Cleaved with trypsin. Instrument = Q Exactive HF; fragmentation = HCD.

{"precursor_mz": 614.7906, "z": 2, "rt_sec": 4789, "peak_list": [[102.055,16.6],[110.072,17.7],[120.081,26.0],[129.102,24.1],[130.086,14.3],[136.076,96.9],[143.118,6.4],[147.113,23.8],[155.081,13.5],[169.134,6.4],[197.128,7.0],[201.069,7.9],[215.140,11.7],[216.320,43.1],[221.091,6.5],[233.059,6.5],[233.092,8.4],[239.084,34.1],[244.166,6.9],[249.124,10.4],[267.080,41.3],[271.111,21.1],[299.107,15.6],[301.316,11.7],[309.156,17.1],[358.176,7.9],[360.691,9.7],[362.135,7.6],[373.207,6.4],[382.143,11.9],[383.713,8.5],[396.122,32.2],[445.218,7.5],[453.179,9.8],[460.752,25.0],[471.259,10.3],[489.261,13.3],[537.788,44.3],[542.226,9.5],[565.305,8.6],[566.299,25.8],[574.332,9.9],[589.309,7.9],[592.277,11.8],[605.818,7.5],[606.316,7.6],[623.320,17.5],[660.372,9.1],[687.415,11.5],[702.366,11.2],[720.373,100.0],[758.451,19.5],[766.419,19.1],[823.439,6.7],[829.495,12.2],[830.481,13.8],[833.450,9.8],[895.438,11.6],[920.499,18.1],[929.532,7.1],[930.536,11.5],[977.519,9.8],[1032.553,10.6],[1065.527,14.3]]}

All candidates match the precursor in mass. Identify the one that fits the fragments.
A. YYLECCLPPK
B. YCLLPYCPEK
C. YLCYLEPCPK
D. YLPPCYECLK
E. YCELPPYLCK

Candidate E, YCELPPYLCK.

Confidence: 99%
Explained peaks: [(102.055, "imm E"), (129.102, "y1-H2O"), (130.086, "y1-NH3"), (136.076, "imm Y"), (147.113, "y1"), (233.092, "y2-NH3"), (239.084, "a2"), (267.080, "b2"), (358.176, "int. PPY"), (360.691, "y6^2+"), (396.122, "b3"), (471.259, "int. LPPY"), (623.320, "y5"), (720.373, "y6"), (833.450, "y7")]